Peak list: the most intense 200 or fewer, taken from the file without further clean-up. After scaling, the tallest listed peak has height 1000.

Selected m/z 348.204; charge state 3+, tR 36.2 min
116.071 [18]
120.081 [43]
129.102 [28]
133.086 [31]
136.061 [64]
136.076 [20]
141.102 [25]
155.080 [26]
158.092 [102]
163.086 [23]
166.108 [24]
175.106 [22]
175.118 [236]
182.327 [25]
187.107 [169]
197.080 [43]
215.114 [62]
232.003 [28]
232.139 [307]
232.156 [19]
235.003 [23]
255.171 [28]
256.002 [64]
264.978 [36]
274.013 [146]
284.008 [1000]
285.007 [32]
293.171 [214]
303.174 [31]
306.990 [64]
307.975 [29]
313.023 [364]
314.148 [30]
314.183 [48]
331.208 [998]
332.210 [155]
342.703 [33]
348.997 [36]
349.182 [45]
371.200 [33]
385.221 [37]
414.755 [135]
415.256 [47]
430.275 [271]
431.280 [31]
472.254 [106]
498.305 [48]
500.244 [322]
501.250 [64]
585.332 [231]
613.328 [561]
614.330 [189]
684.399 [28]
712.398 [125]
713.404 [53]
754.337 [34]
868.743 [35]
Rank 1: DVRELVVGR
How sure: 99%
Lower-ranked matches: none close
Intensity explained: 61%; Bond coverage: 7 of 8; From protein: Kinesin-like protein KIF1B (KIF1B, O60333); Protein positions: 1310-1318; Measured neutral mass: 1041.590 Da
Peaks accounted for: y3 331.208, b5 613.328, b4 500.244, y2 232.139, y4 430.275, y1 175.118, a5 585.332, b5 13C 614.330, a2 187.107, y3 13C 332.210, y7++ 414.755, b6 712.398, y1-NH3 158.092, b4 13C 501.250, y2-NH3 215.114, b6 13C 713.404, int. VREL 498.305, y3-NH3 314.183, y7++ 13C 415.256, int. VRE 385.221, b3 371.200, y4 13C 431.280, a6 684.399, y3++ 166.108

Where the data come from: Origin (species): Homo sapiens. Proteins were digested with trypsin. Fragmentation by HCD.